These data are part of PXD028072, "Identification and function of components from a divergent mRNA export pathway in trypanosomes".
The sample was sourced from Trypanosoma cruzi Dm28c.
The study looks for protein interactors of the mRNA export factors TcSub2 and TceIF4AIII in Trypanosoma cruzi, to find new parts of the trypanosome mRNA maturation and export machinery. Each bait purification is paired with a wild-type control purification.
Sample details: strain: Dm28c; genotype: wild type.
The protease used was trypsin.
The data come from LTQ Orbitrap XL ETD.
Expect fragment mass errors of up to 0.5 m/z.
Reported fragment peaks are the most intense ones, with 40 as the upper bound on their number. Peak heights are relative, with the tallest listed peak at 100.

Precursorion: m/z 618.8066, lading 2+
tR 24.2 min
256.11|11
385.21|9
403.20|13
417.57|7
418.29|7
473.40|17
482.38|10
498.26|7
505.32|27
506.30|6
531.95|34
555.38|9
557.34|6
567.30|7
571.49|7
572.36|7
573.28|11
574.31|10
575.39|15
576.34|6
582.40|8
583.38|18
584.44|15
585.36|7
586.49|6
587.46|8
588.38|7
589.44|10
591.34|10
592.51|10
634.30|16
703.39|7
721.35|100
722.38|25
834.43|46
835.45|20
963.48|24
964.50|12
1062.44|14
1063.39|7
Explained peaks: y3 +KDR 418.29 | y4 +S 505.32 | y5 +E 634.30 | y6 +S 721.35 | y7 +I 834.43 | y8 +E 963.48 | y8++ 482.38 | b4 403.20 | y6-H2O 703.39 | y8-H2O++ 473.40 | b3-H2O 256.11 | b4-H2O 385.21 | b5-H2O 498.26 | y9++ or b10++ 531.95 | b10 or y9 1062.44 | y4 isotope 506.30 | y6 isotope 722.38 | y7 isotope 835.45 | y8 isotope 964.50
Leading candidate: SSVEISESKDR
How sure: firm
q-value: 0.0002 | Protein match: Chaperonin HSP60, mitochondrial (TCDM_02151, V5BX62) | Species: Trypanosoma cruzi | Precursor neutral mass: 1235.599 Da | Residues whose order the peaks leave open: S1-V3, K9-R11